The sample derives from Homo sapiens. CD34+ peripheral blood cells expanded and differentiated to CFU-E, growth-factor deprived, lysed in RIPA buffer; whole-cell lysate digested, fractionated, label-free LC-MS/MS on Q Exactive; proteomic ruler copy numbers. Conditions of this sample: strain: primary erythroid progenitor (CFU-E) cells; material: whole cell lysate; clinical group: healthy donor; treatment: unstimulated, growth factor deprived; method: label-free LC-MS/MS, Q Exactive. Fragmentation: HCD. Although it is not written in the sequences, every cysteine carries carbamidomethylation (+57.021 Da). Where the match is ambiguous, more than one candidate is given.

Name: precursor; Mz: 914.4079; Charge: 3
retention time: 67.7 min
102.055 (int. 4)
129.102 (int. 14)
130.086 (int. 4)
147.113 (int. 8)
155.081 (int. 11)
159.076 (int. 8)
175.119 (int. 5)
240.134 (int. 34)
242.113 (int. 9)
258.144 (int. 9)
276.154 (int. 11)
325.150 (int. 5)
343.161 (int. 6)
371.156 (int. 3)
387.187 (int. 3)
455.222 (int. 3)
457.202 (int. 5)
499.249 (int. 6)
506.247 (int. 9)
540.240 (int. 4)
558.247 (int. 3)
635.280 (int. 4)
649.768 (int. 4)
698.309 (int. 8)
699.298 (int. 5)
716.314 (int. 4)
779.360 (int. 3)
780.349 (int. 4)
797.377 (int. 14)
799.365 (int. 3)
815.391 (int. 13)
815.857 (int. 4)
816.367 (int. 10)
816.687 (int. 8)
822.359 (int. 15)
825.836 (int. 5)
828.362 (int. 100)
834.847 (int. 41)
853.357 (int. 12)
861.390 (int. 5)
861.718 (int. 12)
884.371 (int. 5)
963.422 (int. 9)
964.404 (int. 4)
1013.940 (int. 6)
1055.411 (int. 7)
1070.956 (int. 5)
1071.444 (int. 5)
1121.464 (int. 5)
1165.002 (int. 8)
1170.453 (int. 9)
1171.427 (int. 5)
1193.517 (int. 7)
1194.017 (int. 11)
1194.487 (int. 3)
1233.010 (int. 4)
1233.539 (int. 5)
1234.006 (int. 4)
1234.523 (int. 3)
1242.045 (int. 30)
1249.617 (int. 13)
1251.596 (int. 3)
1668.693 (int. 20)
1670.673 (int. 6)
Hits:
  ASVPGSTNTGTVPGSEKDSDSMETEEK picked at isotope +1 [highly likely]
Calculated mass: 2739.2029 Da; Backbone bonds with an ion: 18 of 26; Neutral mass: 2740.202 Da (M+1 peak); Residues the ladder does not order: A1-S2, G10-T11, P13-E16, S19-D20, S21-M22, T24-E25
Marked peaks: 102.055 = imm E; 129.102 = y1-H2O; 130.086 = y1-NH3; 147.113 = y1; 155.081 = int. PG; 159.076 = b2; 240.134 = b3-H2O; 242.113 = int. PGS; 258.144 = b3; 276.154 = y2; 343.161 = int. PGST; 371.156 = int. PGSE; 387.187 = y3-H2O; 457.202 = int. PGSTN; 499.249 = b6; 506.247 = y4; 558.247 = int. PGSTNT; 635.280 = y5; 649.768 = y11++; 797.377 = b9-H2O; 815.391 = b9; 825.836 = y15-H2O++; 828.362 = y24+++; 834.847 = y15++; 853.357 = y7; 884.371 = y16++; 963.422 = y18++; 1013.940 = y19++; 1055.411 = y9; 1070.956 = y20++; 1165.002 = y22++; 1170.453 = y10; 1193.517 = y23++; 1194.017 = y23++ M+1; 1233.010 = b25++; 1233.539 = y24-NH3++; 1242.045 = y24++; 1668.693 = y15